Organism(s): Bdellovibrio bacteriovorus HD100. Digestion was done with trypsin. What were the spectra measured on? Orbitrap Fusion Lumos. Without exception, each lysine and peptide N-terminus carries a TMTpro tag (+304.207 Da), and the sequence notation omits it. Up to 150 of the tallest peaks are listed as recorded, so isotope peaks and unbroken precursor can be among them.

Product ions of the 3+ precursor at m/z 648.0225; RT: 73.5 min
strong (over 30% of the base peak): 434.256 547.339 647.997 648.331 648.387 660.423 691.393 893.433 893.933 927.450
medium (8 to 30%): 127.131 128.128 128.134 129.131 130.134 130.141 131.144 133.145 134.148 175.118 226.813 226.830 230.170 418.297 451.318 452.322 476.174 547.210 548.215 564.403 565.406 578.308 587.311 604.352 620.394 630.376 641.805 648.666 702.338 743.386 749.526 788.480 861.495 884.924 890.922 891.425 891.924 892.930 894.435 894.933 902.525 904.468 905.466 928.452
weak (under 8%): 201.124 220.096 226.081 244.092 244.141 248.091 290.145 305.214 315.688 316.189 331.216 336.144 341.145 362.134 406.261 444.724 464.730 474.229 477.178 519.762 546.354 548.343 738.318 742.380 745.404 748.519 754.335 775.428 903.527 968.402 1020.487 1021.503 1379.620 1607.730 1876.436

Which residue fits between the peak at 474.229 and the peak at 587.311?
gap=113.082; residue=leucine or isoleucine (L/I); residue mass=113.084

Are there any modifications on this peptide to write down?
No, none.

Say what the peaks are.
tag reporter (127.131); tag reporter (128.128); tag reporter (128.134); tag reporter (129.131); tag reporter (130.134); tag reporter (130.141); tag reporter (131.144); tag reporter (133.145); tag reporter (134.148); y1 (175.118); y2 (290.145); intact tag (305.214); int(PQD) (341.145); a1 (406.261); b1 (434.256); y4 (474.229); b2 (547.339); b2 iso1 (548.343); y5 (587.311); b3 (660.423); y6 (702.338); b4 (788.480); b5 (902.525); b5 iso1 (903.527); y8 (927.450); y8 iso1 (928.452)

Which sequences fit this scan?
- EIIQNLPQDLSPDR (prob. 0.99)

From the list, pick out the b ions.
b1, b2, b3, b4 and b5.